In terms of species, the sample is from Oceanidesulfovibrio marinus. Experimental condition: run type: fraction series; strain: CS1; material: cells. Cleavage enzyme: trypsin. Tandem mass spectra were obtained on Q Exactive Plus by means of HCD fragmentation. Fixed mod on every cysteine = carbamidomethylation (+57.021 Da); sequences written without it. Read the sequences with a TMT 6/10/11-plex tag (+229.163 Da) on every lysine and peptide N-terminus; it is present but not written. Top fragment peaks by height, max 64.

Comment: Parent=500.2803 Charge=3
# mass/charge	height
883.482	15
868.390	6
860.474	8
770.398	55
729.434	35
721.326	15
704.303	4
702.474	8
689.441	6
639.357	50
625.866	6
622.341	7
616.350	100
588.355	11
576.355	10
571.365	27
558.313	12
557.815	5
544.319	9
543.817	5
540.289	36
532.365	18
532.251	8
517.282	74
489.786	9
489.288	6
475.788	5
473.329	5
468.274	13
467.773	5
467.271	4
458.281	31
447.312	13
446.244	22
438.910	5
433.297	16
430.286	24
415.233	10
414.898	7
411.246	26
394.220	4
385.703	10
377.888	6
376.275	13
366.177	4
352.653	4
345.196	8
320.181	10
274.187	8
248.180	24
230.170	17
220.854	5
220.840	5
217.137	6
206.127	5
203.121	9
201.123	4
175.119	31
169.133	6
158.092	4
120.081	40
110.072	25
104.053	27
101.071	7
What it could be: {"TDAVIMVEHVR": "99%"}
Elemental formula: C62[13C]4H112N17[15N]O19S | Calculated monoisotopic mass: 1497.8176 Da | Precursor mass error: +1.0 ppm | Intensity explained: 58% | Bond coverage: 9 of 10
Interpreted peaks:
y1	175.119
y2	274.187
y3	411.246
y3²⁺	206.127
y4	540.289
y5	639.357
y5²⁺	320.181
y6	770.398
y6²⁺	385.703
y7	883.482
b2	446.244
b3	517.282
b4	616.350
b5	729.434
b6	860.474
y1-NH3	158.092
y3-NH3	394.220
a3	489.288
a4	588.355
int VEH	366.177
imm. M	104.053
imm. H	110.072
whole tag	230.170